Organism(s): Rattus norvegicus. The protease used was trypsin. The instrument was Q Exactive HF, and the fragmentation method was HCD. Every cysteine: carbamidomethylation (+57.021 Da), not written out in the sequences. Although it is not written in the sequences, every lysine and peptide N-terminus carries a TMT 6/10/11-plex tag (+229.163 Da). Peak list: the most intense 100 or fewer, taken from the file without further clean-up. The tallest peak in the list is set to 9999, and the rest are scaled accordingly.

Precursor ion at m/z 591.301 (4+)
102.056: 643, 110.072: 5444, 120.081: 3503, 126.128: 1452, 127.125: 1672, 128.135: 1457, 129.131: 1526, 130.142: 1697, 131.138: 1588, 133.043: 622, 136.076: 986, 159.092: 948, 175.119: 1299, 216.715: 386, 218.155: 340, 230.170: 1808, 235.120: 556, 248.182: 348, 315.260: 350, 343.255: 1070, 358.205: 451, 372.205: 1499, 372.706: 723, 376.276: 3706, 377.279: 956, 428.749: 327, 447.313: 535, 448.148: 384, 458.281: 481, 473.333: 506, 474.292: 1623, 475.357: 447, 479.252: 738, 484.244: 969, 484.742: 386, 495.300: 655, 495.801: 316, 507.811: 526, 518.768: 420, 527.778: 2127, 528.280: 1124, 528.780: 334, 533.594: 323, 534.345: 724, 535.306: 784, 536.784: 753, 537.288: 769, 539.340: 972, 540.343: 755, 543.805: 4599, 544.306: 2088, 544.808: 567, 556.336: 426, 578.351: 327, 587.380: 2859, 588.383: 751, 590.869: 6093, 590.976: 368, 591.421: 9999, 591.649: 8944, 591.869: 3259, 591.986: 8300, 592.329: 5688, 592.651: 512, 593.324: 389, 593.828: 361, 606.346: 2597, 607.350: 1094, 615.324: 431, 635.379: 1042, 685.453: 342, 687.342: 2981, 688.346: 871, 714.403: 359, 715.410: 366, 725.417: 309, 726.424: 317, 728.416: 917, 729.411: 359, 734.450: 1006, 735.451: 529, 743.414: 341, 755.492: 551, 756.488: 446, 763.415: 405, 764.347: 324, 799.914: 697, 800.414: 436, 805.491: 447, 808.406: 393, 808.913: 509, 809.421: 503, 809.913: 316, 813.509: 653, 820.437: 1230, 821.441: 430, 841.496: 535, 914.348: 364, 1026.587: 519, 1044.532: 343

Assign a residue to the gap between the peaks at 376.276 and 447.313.
For a gap of 71.037, the match is alanine (A), with residue mass 71.037.

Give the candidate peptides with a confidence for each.
IMLFTNEDDPHGNDSAK
P(correct): 0.99

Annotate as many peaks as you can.
110.072 -> immonium H, 376.276 -> y1, 120.081 -> immonium F, 587.380 -> b3, 527.778 -> y8(2+), 230.170 -> cleaved tag, 130.142 -> reporter ion, 127.125 -> reporter ion, 474.292 -> b2, 131.138 -> reporter ion, 129.131 -> reporter ion, 128.135 -> reporter ion, 126.128 -> reporter ion, 820.437 -> y6, 528.280 -> y8(2+) iso1, 343.255 -> b1, 734.450 -> b4, 377.279 -> y1 iso1, 588.383 -> b3 iso1, 479.252 -> y7(2+), 534.345 -> y3, 102.056 -> immonium E, 447.313 -> y2, 735.451 -> b4 iso1, 821.441 -> y6 iso1, 518.768 -> y8-18(2+), 763.415 -> y5, 315.260 -> a1, 528.780 -> y8(2+) iso2, 764.347 -> y12(2+)

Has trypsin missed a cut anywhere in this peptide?
None.

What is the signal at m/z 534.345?
m/z 534.345 represents y3, namely the last 3 residues (SAK), charge 1+.

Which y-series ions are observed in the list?
y1, y2, y3, y5, y6, y7, y8 and y12.

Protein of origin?
X-ray repair cross-complementing protein 6 (G22p1, Q8VIB1), residues 164 to 180 (not unique: other genes encoding it, 1).